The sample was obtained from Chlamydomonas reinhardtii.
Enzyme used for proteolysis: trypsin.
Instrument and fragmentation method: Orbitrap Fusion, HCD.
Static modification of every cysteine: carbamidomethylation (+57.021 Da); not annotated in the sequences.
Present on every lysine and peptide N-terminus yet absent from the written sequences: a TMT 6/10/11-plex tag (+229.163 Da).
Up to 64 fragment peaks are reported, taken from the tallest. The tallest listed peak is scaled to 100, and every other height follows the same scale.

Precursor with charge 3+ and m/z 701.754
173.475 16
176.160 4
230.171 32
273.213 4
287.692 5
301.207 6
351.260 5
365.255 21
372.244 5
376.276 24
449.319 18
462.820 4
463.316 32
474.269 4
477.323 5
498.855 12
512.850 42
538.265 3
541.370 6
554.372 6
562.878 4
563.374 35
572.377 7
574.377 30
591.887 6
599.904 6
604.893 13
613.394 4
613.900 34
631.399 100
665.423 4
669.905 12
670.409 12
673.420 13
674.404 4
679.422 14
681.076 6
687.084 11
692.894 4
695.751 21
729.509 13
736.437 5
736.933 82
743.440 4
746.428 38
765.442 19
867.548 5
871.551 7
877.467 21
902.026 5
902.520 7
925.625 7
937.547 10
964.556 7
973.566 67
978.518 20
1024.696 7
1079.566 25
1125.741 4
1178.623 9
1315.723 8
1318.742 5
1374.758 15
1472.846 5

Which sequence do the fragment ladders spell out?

A precursor at m/z 701.754 with charge 3+ means a neutral mass of 2102.240 Da.

Reading from the C-terminal end, the y series starts at water plus a proton (19.018):
y1 376.276: +357.258 = K(+229.16)
y2 477.323: +101.047 = T
y3 574.377: +97.054 = P
y4 631.399: +57.022 = G
y5 746.428: +115.029 = D
y6 877.467: +131.039 = M
y7 978.518: +101.051 = T
y8 1079.566: +101.048 = T
y9 1178.623: +99.057 = V
y11 1374.758: +196.135 = possibly P + V
From the last y ion to the intact peptide (MH+): 728.49 = a gap of unknown composition

b series, N-terminal end first, starting from the mass of a proton (1.007):
b1 301.207: +300.200 = A with the terminal +229.16
b2 372.244: +71.037 = A
b3 729.509: +357.265 = K(+229.16)
b5 925.625: +196.116 = possibly P + V
b6 1024.696: +99.071 = V
b7 1125.741: +101.045 = T
b(n) 1472.846: +347.105 = a gap of unknown composition

That gives AAK[196.116]VTTMDGPTK; these steps do not settle the rest.

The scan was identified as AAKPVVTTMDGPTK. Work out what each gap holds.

- PV: calculated 196.121, observed 196.116
Calculated mass 2102.238 Da; observed 2102.240 Da.

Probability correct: 99%
Marked peaks: 631.40: y4 | 736.93: b10(2+) | 512.85: b6(2+) | 746.43: y5 | 563.37: b7(2+) | 613.90: b8(2+) | 463.32: b5(2+) | 230.17: cleaved tag | 574.38: y3 | 1079.57: y8 | 376.28: y1 | 877.47: y6 | 365.26: b3(2+) | 695.75: precursor-18(3+) | 978.52: y7 | 765.44: b11(2+) | 1374.76: y11 | 679.42: b9(2+) | 604.89: b8-18(2+) | 729.51: b3 | 670.41: b9-18(2+) | 1178.62: y9 | 925.63: b5 | 902.52: y13(2+) M+1 | 1024.70: b6 | 301.21: b1 | 554.37: b7-18(2+) | 902.03: y13(2+) | 1472.85: b10 | 372.24: b2 | 287.69: y3(2+) | 477.32: y2 | 1125.74: b7 | 613.39: y4-18 | 273.21: a1